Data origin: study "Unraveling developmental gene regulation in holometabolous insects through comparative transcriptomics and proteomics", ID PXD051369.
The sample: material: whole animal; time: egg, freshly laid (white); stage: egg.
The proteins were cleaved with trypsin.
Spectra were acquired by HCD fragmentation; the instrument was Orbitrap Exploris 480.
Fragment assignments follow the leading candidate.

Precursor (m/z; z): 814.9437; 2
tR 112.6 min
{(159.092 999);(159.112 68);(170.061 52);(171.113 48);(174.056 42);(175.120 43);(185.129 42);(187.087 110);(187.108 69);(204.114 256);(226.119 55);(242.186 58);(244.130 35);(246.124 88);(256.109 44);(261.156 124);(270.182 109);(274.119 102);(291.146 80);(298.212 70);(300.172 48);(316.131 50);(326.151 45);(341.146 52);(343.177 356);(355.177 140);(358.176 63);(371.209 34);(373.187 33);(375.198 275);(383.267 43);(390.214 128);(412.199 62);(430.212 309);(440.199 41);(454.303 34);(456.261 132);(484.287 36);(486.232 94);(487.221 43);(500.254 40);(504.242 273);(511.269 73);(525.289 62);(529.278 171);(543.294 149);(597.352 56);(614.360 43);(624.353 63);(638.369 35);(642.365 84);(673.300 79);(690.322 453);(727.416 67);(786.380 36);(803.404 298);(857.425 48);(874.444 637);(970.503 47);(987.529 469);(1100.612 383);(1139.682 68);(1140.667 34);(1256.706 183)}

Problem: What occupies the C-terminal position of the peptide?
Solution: Lysine [K].

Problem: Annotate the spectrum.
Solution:
| m/z | ion |
|---|---|
| 261.156 | y2+ |
| 375.198 | y3+ |
| 504.242 | y4+ |
| 690.322 | y5+ |
| 803.404 | y6+ |
| 874.444 | y7+ |
| 987.529 | y8+ |
| 1100.612 | y9+ |
| 1256.706 | y10+ |
| 187.108 | b2+ |
| 373.187 | b3+ |
| 529.278 | b4+ |
| 642.365 | b5+ |
| 244.130 | y2-NH3+ |
| 358.176 | y3-NH3+ |
| 486.232 | y4-H2O+ |
| 673.300 | y5-NH3+ |
| 786.380 | y6-NH3+ |
| 857.425 | y7-NH3+ |
| 970.503 | y8-NH3+ |
| 355.177 | b3-H2O+ |
| 511.269 | b4-H2O+ |
| 624.353 | b5-H2O+ |
| 159.112 | a2+ |
| 185.129 | int IA |
| 242.186 | int K(+27.99)L-CO |
| 246.124 | int SW-CO |
| 256.109 | int SW-H2O |
| 270.182 | int K(+27.99)L |
| 274.119 | int SW |
| 298.212 | int LIA |
| 300.172 | int LW |
| 316.131 | int WE |
| 343.177 | int WK(+27.99) |
| 371.209 | int ALW |
| 383.267 | int K(+27.99)LI |
| 412.199 | int SWK(+27.99)-H2O |
| 430.212 | int SWK(+27.99) |
| 454.303 | int K(+27.99)LIA |
| 456.261 | int WK(+27.99)L |
| 500.254 | int ALWE |
| 543.294 | int SWK(+27.99)L |
| 159.092 | imm W |

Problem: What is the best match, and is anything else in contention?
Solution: VSWK(+27.99)LIALWENNK
Assignment confidence: 90%

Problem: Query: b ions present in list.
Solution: b2, b3, b4 and b5.